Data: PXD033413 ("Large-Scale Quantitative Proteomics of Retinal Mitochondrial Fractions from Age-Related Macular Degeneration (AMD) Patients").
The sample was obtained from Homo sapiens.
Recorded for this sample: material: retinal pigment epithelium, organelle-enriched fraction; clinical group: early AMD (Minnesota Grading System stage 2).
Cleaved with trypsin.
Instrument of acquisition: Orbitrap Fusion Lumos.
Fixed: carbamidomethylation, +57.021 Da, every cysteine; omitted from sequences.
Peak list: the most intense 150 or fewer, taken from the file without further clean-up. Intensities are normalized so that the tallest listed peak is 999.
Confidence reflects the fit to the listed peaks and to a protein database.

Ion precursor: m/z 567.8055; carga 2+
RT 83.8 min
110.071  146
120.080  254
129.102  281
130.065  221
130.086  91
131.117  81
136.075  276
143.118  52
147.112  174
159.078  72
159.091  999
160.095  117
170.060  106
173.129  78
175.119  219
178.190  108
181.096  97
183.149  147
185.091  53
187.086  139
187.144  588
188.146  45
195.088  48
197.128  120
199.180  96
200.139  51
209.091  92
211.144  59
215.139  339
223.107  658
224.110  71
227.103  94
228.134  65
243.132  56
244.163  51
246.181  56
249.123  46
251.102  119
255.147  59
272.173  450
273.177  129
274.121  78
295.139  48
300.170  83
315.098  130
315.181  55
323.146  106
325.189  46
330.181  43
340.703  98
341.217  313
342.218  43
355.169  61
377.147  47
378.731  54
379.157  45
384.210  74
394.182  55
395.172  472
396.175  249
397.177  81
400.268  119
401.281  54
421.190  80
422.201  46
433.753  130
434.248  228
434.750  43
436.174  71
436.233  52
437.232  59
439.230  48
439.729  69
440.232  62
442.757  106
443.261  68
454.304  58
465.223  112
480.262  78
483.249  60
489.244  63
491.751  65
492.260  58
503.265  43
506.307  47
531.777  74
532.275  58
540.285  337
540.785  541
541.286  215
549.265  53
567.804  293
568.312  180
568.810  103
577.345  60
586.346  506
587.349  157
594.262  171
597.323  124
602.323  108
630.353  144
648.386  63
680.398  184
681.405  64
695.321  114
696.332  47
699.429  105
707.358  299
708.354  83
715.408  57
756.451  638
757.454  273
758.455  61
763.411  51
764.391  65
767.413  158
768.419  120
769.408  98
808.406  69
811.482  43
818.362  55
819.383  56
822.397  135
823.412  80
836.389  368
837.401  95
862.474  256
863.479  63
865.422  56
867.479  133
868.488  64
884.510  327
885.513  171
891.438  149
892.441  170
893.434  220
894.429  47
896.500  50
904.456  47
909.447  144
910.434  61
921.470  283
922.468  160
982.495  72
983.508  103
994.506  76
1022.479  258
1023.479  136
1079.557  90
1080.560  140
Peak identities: 175.119 -> y1 | 272.173 -> y2 | 400.268 -> y3 | 586.346 -> y4 | 699.429 -> y5 | 756.451 -> y6 | 378.731 -> y6++ | 884.510 -> y7 | 442.757 -> y7++ | 251.102 -> b2 | 379.157 -> b3 | 549.265 -> b5 | 255.147 -> y2-NH3 | 867.479 -> y7-NH3 | 434.248 -> y7-NH3++ | 223.107 -> a2 | 567.804 -> parent++ | 136.075 -> imm. Y | 159.091 -> imm. W | 160.095 -> imm. W isotope | 224.110 -> a2 isotope | 273.177 -> y2 isotope | 434.750 -> y7-NH3++ isotope | 443.261 -> y7++ isotope | 587.349 -> y4 isotope | 757.454 -> y6 isotope | 758.455 -> y6 2nd isotope | 868.488 -> y7-NH3 isotope | 885.513 -> y7 isotope
First choice: SYQGIWKPR [0.99]
Formula: C53H79N15O13
Explained intensity: 31%
Bonds covered: 7 of 8
From protein: Calnexin (CANX, P27824)
Residues: 392-400
Species: Homo sapiens
Measured neutral mass: 1133.596 Da
Residues whose order the peaks leave open: S1-Y2